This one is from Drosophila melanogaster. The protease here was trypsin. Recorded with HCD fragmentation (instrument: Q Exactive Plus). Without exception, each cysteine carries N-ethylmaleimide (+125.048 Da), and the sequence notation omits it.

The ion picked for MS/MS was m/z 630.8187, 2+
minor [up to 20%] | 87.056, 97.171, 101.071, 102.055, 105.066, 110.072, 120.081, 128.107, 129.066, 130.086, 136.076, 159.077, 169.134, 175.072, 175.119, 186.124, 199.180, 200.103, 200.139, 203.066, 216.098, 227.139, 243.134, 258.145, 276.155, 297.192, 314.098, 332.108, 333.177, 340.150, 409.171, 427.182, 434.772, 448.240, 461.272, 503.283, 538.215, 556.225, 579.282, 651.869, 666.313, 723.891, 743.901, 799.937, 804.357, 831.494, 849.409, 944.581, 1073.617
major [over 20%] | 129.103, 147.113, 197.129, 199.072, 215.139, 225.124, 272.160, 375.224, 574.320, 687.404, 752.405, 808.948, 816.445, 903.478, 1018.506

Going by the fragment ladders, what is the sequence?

The precursor ion (m/z 630.8187, charge 2+) has a neutral mass of 1259.623 Da.

Take water plus a proton (19.018) as the start and read the y series from the C-terminus:
y1 147.113: +128.095 = K
y2 276.155: +129.042 = E
y3 375.224: +99.069 = V
y4 503.283: +128.059 = Q
y5 574.320: +71.037 = A
y6 687.404: +113.084 = L/I
y7 816.445: +129.041 = E
y8 903.478: +87.033 = S
y9 1018.506: +115.028 = D
Gap between the last y ion and the whole peptide (MH+): 242.12 = a gap consistent with E + L/I, or K + N

Sequence with mass gaps: [242.12]DSELAQVEK. Read L as L or I.

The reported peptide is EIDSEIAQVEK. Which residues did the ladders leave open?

EI accounts for the 242.12 gap (calc. 242.127).
Whole peptide: calculated 1259.625 Da, measured 1259.623.

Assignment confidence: secure, 99%
What each peak is:
m/z 147.113: y1
m/z 276.155: y2
m/z 375.224: y3
m/z 503.283: y4
m/z 574.320: y5
m/z 687.404: y6
m/z 816.445: y7
m/z 903.478: y8
m/z 1018.506: y9
m/z 243.134: b2
m/z 129.103: y1-H2O
m/z 130.086: y1-NH3
m/z 258.145: y2-H2O
m/z 225.124: b2-H2O
m/z 340.150: b3-H2O
m/z 427.182: b4-H2O
m/z 556.225: b5-H2O
m/z 102.055: a1
m/z 215.139: a2
m/z 175.072: int(DS-CO)
m/z 200.103: int(AQ)
m/z 203.066: int(DS)
m/z 314.098: int(DSE-H2O)
m/z 332.108: int(DSE)
m/z 101.071: Q immonium
Probably mixed in: TGLIGGSGTAEIELKKGEK, 3+, precursor 630.02. Ions: b2 159.077, b3 272.160, y3 333.177, y4 461.272, y7 831.494, y8 944.581, y9 1073.617